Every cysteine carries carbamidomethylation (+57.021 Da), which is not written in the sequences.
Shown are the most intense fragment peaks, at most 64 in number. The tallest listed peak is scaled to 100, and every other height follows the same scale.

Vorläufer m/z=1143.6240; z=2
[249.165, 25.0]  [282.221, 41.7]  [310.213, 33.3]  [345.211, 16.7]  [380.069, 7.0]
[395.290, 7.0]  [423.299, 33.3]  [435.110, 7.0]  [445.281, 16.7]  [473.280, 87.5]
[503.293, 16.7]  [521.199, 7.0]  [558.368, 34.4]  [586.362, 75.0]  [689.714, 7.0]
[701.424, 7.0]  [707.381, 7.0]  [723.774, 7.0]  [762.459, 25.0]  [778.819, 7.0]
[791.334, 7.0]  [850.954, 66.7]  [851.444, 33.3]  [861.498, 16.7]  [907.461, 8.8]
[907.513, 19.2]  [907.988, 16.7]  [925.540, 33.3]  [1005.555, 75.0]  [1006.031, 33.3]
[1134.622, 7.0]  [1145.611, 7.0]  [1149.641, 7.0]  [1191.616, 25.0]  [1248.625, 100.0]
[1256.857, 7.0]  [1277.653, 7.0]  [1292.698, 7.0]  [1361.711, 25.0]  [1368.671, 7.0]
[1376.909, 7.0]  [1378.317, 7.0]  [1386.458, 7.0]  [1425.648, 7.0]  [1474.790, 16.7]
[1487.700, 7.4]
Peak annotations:
249.165	a2
310.213	internal PVI
445.281	a4
473.280	b4
503.293	y4
558.368	a5
586.362	b5
850.954	y17²⁺
861.498	y8
925.540	b8
1005.555	y20²⁺
1134.622	p-H2O²⁺
1191.616	y12
1248.625	y13
1361.711	y14
1474.790	y15
Sequence: LYPVIPELIGGSADLTGSNLTR
ID confidence: probable
Elemental formula: C102H168N26O33
Theoretical neutral mass: 2285.2267 Da
Precursor mass error: +2.9 ppm
Cleavages seen: 9 of 21
Measured neutral mass: 2285.233 Da

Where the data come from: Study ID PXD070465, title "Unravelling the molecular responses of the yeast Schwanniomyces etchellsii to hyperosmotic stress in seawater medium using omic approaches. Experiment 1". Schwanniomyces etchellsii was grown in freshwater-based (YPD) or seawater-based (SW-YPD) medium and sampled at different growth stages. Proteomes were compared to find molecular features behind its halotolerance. Experimental condition: organism: Schwanniomyces etchellsii; strain: CECT 11406; material: yeast cells. Digestion was done with trypsin. Acquisition was done on TripleTOF 6600+.